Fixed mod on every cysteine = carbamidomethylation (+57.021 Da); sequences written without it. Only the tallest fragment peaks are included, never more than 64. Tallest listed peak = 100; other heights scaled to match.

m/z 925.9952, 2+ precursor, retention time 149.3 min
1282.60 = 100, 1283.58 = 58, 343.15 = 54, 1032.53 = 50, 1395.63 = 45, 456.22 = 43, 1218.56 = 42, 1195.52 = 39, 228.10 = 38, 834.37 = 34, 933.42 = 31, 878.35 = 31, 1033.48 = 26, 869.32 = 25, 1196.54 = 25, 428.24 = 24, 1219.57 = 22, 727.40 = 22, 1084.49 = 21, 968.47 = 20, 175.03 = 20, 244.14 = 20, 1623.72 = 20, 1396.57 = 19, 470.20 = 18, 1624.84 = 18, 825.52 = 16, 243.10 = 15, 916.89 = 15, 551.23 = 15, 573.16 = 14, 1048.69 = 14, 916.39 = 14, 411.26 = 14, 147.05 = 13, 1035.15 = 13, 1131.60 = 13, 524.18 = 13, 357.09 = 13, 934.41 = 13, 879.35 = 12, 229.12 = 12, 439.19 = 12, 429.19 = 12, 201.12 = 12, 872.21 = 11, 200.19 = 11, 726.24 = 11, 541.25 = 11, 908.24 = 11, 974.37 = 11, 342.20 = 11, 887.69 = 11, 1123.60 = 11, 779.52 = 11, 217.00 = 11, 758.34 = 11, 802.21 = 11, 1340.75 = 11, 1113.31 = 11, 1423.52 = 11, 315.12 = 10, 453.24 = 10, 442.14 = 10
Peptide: VQDLISYVVNM[Oxidation]GLIDR - 90%
Modifications: oxidation on M11; Elemental formula: C81H135N21O26S; Mass error: +8.1 ppm; Share of listed intensity explained: 58%; Bonds covered: 11 of 15; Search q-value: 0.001; Organism: Mus musculus; Residues whose order the peaks leave open: V1-Q2, G12-D15
Fragment annotation: y1 175.03, a2 200.19, b2 228.10, a3 315.12, b3 343.15, a4 428.24, b4-NH3 439.19, b4 456.22, a5 541.25, b5-H2O 551.23, y5 573.16, y7 834.37, y8-NH3 916.39, precursor-H2O 2+ 916.89, y8 933.42, y8 isotope 934.41, y9 1032.53, y9 isotope 1033.48, b10 1131.60, y10 1195.52, y10 isotope 1196.54, y11 1282.60, y11 isotope 1283.58, y12 1395.63, y12 isotope 1396.57, y14 1623.72, y14 isotope 1624.84

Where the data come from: In terms of species, the sample is from Mus musculus. Cleaved with trypsin. The spectra come from Orbitrap Fusion Lumos, and fragmentation was by HCD. Expect fragment mass errors of up to 0.5 m/z.